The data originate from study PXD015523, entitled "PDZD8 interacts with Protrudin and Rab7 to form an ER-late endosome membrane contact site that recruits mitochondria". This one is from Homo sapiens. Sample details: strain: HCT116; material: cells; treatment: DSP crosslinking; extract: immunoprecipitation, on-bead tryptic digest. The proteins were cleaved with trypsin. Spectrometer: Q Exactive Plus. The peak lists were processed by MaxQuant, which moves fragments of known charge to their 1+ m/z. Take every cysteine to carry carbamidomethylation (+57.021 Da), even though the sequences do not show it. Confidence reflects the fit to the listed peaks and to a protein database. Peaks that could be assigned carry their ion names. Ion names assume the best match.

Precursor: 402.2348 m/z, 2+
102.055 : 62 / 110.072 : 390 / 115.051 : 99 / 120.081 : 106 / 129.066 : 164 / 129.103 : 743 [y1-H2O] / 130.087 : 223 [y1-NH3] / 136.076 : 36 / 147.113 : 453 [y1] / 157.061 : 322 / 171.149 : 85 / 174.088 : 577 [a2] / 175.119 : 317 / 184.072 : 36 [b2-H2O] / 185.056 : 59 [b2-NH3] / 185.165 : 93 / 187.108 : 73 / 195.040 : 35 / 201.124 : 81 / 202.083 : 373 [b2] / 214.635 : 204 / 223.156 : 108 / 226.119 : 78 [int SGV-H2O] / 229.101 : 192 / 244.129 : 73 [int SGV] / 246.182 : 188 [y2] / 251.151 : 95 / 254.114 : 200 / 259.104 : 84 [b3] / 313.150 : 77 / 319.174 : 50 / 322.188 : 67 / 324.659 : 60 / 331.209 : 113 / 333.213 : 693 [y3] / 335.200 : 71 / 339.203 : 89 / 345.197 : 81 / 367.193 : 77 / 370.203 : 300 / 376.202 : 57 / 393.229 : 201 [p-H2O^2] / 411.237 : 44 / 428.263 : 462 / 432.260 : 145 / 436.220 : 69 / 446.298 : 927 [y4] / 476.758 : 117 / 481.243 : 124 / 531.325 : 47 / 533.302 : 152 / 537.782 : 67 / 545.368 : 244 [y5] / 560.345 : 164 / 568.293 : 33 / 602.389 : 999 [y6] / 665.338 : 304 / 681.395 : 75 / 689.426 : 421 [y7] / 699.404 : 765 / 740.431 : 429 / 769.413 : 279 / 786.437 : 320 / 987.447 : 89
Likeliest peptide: NSGVISVK 0.99
Modifications: none
Chemical formula: C34H62N10O12
Precursor error: +0.2 ppm
Taxon: Homo sapiens
Precursor neutral mass: 802.455 Da
Order not fixed by the main ion series: none